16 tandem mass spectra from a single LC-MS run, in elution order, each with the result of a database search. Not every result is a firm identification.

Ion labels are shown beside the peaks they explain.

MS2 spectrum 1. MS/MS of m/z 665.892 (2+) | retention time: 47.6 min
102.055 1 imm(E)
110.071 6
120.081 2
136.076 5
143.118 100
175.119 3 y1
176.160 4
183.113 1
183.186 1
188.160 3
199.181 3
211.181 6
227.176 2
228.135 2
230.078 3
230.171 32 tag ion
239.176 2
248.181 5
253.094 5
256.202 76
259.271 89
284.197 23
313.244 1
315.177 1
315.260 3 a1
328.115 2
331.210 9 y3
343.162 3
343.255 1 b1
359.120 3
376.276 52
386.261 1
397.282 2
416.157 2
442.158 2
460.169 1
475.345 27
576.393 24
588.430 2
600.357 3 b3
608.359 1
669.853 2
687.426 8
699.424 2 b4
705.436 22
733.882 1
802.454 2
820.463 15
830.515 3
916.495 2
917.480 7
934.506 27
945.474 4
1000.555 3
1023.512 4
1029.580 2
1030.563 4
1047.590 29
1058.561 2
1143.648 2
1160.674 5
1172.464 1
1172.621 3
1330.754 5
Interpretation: [TMT6plex]-IQEVVSNVGR picked at isotope +1
Estimated probability: 35%

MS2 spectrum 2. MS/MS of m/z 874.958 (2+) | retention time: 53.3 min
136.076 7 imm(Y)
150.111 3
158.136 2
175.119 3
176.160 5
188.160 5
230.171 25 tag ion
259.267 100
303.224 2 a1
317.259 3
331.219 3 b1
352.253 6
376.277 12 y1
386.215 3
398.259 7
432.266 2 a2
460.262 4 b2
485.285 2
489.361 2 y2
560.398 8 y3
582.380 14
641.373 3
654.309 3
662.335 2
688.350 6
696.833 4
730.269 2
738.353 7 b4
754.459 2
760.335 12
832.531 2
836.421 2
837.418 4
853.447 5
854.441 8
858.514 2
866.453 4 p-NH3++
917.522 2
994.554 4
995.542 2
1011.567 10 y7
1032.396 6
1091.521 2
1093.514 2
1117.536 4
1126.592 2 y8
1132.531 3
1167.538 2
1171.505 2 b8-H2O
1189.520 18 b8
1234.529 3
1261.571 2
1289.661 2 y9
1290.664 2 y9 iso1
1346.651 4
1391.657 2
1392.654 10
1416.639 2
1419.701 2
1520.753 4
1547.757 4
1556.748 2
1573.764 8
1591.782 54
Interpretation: [TMT6plex]-TEYDQVSDALK[TMT6plex] with a sodium ion in place of a proton (+21.982 Da) (unlocalised)
Estimated probability: 90%

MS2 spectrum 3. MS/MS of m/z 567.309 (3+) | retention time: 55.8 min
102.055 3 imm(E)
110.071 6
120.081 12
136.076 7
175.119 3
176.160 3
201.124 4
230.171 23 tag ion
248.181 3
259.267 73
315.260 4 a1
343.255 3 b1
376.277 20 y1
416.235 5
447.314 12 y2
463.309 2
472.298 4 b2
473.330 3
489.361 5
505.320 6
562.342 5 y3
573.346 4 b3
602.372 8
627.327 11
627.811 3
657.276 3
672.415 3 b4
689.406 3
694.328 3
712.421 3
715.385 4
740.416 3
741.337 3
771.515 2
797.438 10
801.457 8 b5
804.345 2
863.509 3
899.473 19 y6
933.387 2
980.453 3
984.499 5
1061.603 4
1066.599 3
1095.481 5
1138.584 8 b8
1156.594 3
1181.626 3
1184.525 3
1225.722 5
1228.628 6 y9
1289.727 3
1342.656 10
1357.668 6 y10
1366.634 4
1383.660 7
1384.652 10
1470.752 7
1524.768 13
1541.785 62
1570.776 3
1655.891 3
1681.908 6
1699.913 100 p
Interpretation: [TMT6plex]-IETVEISDDAK[TMT6plex] with a sodium ion in place of a proton (+21.982 Da); the site is not settled
Estimated probability: 90%

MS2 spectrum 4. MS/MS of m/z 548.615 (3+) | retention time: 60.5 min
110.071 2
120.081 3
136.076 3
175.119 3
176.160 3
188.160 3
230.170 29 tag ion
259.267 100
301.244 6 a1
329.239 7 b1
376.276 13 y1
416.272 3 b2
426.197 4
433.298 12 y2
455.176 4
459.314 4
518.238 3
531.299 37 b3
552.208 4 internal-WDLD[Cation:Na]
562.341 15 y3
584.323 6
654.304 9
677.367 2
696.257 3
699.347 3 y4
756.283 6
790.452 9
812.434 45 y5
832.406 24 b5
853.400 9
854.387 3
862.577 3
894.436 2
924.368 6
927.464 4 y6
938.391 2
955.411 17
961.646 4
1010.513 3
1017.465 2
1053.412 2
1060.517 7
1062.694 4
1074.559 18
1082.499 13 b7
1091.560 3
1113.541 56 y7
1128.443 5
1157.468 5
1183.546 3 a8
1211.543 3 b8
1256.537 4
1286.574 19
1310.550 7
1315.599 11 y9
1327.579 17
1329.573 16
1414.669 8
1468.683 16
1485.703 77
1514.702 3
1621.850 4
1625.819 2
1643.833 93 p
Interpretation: [TMT6plex]-VSDWDLDEGK[TMT6plex] with a sodium ion in place of a proton (+21.982 Da); the site is not settled
Estimated probability: 90%

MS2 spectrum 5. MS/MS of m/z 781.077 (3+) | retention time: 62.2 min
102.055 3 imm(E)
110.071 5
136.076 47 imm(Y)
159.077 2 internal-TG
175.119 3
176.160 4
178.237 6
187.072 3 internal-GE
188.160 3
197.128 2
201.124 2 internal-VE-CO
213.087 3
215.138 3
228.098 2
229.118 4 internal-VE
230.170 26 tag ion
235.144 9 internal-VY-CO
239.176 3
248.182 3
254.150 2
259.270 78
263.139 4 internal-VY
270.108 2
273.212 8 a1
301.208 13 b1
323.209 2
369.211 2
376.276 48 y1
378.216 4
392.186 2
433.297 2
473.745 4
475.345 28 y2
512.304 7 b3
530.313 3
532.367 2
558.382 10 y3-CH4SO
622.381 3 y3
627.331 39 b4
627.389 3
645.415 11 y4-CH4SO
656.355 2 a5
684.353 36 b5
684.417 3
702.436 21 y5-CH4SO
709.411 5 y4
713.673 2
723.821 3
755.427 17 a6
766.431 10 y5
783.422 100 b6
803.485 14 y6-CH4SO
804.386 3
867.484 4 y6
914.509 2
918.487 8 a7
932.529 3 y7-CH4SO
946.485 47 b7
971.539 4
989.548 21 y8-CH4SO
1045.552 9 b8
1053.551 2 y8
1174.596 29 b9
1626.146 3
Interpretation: [TMT6plex]-APNN[Deamidated]GVYVEIGETGSM[Oxidation]VK[TMT6plex] picked at isotope +1
Estimated probability: 70%

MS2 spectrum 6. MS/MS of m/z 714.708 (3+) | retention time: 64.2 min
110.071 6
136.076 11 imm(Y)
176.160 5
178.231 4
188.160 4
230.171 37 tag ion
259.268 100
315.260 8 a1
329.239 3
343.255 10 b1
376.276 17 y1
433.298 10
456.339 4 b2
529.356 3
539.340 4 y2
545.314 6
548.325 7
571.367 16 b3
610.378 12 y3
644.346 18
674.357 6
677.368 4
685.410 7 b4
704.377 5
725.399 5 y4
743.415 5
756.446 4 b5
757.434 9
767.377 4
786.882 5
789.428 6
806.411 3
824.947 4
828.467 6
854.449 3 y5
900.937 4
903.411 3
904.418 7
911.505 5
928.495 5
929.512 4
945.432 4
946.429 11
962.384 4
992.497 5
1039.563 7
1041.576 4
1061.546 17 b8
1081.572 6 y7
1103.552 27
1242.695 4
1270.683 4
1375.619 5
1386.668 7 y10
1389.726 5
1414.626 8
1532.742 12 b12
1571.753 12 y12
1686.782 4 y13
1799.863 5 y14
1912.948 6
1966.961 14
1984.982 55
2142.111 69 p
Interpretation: [TMT6plex]-LLDNAPADVQEDAYK[TMT6plex] with a sodium ion in place of a proton (+21.982 Da) (unlocalised)
Estimated probability: 90%

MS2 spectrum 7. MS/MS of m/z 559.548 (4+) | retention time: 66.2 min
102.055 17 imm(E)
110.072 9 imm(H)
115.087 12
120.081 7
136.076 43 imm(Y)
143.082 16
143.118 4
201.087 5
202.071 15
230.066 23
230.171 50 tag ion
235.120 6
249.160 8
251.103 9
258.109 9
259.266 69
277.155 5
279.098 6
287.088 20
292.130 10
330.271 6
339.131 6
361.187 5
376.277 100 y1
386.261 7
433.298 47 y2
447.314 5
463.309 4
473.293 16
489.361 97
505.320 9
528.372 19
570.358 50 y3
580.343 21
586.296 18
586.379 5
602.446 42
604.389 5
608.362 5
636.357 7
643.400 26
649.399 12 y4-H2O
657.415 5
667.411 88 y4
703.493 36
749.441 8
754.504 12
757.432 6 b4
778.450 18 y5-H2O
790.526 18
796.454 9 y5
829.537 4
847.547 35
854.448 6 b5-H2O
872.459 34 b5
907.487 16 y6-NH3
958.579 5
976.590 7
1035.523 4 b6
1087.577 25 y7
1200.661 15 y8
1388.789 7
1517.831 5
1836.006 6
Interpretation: [TMT6plex]-EGLK[Succinyl]DYLYQEPHGK[TMT6plex]
Estimated probability: 85%
Calculated mass: 2234.1625 Da | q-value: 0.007 | Residues the ladder does not order: E1-K4, Y8-Q9

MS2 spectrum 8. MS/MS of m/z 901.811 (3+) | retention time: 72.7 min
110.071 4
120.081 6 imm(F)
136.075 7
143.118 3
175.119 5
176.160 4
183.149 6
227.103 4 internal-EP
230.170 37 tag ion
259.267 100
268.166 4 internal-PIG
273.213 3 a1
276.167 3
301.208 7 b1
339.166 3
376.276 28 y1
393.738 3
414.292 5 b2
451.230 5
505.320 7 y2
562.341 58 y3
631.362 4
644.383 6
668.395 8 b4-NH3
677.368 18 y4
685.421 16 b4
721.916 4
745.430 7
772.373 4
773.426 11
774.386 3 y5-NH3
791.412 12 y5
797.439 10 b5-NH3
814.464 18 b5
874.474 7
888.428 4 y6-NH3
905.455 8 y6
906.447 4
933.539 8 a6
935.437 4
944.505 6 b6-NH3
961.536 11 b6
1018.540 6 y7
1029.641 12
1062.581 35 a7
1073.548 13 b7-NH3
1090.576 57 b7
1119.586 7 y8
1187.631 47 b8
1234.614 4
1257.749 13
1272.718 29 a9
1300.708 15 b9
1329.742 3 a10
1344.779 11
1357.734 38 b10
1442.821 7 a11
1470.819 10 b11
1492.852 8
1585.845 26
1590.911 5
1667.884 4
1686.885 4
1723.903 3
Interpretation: [TMT6plex]-AIRDEFEPIGLNTLNNN[Deamidated]GQ[Deamidated]K[TMT6plex]
Estimated probability: 99%
Calculated mass: 2702.4281 Da | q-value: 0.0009 | Residues the ladder does not order: R3-D4

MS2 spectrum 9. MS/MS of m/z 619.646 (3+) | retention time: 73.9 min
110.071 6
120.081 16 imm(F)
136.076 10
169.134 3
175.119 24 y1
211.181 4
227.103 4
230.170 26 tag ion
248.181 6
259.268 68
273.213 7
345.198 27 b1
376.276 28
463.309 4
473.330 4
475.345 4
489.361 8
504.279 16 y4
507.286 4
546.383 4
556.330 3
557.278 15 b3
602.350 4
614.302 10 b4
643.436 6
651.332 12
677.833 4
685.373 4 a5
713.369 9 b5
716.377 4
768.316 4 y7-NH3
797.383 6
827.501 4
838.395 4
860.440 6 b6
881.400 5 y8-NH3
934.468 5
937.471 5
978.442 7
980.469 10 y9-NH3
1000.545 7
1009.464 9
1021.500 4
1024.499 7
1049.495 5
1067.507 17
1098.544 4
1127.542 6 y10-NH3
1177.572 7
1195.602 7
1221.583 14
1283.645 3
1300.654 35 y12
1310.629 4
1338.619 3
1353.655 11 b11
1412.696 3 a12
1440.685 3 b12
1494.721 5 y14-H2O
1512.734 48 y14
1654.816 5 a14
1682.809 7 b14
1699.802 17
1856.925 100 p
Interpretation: [TMT6plex]-DPDGVFVLSGDSLER and a sodium ion in place of a proton (+21.982 Da), position not fixed by the fragments
Estimated probability: 90%

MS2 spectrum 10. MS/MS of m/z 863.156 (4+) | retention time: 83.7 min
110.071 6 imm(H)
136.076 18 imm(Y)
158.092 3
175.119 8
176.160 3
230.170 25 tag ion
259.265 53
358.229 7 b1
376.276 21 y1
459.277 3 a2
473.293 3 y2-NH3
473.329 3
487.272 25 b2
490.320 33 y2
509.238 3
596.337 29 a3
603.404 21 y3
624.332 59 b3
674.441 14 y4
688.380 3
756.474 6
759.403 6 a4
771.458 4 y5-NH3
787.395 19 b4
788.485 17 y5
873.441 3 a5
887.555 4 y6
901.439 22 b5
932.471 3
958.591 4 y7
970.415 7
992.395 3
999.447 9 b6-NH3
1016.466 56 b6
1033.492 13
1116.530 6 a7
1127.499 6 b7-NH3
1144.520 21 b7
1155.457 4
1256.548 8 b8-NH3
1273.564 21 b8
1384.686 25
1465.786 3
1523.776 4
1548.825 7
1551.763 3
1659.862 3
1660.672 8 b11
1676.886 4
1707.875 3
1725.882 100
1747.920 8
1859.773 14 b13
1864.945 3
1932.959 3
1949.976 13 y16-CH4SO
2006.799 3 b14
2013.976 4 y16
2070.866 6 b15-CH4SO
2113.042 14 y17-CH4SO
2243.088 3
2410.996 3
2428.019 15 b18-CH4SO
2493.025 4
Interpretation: [TMT6plex]-QEHYNDQEYSDAQM[Oxidation]QLEDAVNALNK[TMT6plex] plus a sodium ion in place of a proton (+21.982 Da), site not determined
Estimated probability: 90%

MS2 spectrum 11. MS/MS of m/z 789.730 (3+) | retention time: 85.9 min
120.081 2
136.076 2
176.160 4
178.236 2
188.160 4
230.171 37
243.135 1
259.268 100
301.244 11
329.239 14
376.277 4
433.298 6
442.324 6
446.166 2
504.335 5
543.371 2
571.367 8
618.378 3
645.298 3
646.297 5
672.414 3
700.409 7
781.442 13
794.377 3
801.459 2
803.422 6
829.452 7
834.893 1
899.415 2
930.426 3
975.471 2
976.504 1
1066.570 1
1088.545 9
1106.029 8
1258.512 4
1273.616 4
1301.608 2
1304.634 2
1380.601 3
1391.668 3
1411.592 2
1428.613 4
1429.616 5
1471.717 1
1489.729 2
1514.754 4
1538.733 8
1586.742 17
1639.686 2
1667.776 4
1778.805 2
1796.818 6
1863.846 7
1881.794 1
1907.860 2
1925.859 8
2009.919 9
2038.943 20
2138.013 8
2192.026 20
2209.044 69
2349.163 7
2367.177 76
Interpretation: unknown

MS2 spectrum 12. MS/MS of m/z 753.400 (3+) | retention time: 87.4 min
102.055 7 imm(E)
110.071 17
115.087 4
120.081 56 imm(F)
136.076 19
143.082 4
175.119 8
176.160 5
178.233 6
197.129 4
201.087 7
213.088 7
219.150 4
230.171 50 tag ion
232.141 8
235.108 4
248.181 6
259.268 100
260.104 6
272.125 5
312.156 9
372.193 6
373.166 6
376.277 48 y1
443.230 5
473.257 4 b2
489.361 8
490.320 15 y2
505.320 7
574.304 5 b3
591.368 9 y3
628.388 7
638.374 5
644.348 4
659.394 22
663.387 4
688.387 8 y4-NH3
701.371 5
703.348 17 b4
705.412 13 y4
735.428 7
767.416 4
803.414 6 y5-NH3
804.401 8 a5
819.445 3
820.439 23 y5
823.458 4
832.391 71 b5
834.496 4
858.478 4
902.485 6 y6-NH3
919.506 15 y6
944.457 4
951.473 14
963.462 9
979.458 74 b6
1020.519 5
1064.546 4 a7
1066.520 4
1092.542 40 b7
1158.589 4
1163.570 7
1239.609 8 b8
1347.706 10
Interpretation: [TMT6plex]-NETEEFLFVVDNTNK[TMT6plex] picked at isotope +1
Estimated probability: 99%
Calculated mass: 2256.1680 Da | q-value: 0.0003 | Residues the ladder does not order: N1-E2

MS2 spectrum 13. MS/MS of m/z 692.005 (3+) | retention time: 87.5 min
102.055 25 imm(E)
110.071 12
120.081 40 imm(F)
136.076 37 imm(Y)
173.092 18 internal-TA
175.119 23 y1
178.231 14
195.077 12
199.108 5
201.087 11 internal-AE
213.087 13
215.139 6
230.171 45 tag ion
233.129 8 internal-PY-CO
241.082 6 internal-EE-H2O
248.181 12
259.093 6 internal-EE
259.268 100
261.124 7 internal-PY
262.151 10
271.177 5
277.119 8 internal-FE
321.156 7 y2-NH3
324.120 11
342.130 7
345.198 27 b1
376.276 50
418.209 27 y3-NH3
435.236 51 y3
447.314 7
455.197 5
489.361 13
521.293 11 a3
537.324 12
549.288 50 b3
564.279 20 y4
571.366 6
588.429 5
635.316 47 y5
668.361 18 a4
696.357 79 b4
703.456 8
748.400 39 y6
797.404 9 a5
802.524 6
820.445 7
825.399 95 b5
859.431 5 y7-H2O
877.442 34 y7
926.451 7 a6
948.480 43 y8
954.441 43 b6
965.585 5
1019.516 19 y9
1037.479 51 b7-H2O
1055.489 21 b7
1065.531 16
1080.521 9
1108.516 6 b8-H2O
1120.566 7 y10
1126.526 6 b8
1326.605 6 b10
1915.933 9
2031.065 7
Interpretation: [TMT6plex]-DGFFEETAAEIAEPYR
Estimated probability: 99%
Calculated mass: 2072.9894 Da | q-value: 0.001 | Specificity: one end was not made by the enzyme | Residues the ladder does not order: G2-F3, P14-Y15

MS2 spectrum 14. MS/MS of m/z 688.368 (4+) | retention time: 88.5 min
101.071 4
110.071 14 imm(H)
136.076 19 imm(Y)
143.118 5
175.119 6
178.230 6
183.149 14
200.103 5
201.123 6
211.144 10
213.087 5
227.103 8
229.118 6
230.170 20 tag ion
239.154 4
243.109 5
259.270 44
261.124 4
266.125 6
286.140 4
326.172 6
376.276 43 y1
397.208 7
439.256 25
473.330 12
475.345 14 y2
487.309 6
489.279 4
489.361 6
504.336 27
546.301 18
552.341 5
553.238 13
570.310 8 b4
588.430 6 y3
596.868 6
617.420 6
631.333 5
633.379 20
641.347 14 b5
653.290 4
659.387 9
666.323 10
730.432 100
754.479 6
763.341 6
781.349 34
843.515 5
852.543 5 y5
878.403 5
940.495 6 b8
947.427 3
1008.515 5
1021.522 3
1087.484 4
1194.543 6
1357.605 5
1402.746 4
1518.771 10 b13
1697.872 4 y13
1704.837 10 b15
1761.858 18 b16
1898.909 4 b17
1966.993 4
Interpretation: [TMT6plex]-GGPEAIEGILVDNADGHYTIVK[TMT6plex] plus an aluminium ion in place of three protons (+23.958 Da), site not determined
Estimated probability: 90%

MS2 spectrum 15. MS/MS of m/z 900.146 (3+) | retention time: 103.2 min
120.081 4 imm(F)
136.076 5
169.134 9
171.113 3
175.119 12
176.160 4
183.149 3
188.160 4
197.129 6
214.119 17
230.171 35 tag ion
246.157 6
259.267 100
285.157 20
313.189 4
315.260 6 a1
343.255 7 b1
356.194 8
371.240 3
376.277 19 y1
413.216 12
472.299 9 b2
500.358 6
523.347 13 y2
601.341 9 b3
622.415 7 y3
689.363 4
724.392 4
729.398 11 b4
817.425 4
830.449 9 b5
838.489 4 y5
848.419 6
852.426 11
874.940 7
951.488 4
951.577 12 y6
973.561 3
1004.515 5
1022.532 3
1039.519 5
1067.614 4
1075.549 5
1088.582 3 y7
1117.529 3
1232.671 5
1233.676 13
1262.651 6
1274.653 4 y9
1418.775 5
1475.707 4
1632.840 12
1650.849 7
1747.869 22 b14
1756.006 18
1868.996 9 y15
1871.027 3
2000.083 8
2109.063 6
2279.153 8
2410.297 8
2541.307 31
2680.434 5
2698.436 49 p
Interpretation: [TMT6plex]-IEEQTPVGVLEADDLSEVFK[TMT6plex] with a sodium ion in place of a proton (+21.982 Da) (unlocalised)
Estimated probability: 90%

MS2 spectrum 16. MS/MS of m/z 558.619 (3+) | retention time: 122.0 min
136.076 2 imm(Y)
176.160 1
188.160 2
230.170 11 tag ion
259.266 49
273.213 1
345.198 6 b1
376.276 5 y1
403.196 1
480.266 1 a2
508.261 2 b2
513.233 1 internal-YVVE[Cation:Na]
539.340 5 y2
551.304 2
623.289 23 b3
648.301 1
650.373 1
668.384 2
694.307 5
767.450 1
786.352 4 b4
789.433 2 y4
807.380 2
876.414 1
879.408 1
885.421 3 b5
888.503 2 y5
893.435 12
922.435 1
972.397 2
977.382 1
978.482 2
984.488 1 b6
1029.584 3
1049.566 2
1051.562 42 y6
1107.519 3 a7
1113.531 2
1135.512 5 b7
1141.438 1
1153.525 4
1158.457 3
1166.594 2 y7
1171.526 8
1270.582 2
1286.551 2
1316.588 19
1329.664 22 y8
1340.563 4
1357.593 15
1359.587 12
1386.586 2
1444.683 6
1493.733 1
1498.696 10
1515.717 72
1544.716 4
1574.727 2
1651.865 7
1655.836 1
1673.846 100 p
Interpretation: [TMT6plex]-DYDYVVEYK[TMT6plex] + a sodium ion in place of a proton (+21.982 Da) (site open)
Estimated probability: 90%

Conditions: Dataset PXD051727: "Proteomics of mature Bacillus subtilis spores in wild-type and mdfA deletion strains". The analysed material came from Bacillus subtilis PY79. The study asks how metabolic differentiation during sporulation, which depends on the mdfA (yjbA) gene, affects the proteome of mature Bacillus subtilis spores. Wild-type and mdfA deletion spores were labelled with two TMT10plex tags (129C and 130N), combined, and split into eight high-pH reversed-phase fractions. Digest: trypsin. The instrument was Orbitrap Fusion.